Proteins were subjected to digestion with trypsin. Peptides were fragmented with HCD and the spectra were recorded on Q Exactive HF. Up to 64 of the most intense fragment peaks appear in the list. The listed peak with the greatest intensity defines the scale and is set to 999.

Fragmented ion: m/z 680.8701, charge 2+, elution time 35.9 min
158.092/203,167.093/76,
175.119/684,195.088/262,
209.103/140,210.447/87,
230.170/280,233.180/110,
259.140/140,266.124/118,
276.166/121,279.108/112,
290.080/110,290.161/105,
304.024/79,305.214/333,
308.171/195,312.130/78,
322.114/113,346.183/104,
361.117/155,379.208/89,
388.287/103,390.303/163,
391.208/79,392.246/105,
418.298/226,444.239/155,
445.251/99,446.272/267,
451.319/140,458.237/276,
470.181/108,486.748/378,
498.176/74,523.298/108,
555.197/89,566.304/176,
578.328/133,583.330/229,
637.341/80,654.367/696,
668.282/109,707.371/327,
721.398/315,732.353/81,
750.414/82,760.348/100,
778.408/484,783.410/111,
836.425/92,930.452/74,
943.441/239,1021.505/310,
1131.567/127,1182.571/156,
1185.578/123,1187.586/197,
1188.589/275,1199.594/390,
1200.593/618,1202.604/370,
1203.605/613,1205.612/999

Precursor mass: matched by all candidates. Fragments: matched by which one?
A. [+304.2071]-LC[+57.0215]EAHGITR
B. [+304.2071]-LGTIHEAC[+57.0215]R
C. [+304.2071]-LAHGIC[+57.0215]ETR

Answer: A

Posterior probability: 0.99
Explained peaks:
  175.119 y1
  276.166 y2
  446.272 y4
  583.330 y5
  654.367 y6
  783.410 y7
  943.441 y8
  418.298 b1
  578.328 b2
  707.371 b3
  778.408 b4
  458.237 b5^2
  486.748 b6^2
  158.092 y1-NH3
  259.140 y2-NH3
  566.304 y5-NH3
  637.341 y6-NH3
  390.303 a1
  750.414 a4
  266.124 internal AHG
  308.171 internal HGI
  361.117 internal C[+57.0215]EA
  379.208 internal AHGI
  498.176 internal C[+57.0215]EAH
  305.214 whole tag